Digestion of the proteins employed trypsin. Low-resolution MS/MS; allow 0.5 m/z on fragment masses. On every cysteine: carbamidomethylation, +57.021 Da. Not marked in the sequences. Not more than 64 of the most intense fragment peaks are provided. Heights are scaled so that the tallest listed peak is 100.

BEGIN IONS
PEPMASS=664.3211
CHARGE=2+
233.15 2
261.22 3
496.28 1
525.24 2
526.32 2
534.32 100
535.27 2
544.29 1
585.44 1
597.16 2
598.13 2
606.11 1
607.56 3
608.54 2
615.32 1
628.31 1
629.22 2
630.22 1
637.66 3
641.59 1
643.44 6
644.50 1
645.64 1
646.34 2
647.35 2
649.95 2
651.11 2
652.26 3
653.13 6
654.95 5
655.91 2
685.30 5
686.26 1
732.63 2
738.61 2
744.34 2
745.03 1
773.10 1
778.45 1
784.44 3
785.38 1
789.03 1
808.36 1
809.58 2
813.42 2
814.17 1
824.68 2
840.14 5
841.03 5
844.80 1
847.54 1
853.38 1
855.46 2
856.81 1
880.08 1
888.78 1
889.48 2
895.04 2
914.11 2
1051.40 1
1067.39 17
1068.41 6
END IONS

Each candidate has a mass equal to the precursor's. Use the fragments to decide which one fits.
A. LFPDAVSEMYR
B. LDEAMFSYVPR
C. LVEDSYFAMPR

LFPDAVSEMYR (A). Tally of matched b and y ions: 10 for A, 2 for B and 3 for C.

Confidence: secure
Peak assignments: b2 261.22, y9(2+) 534.32, y4 598.13, b6 643.44, b6 13C 644.50, y5 685.30, y5 13C 686.26, y6 784.44, y6 13C 785.38, y9 1067.39, y9 13C 1068.41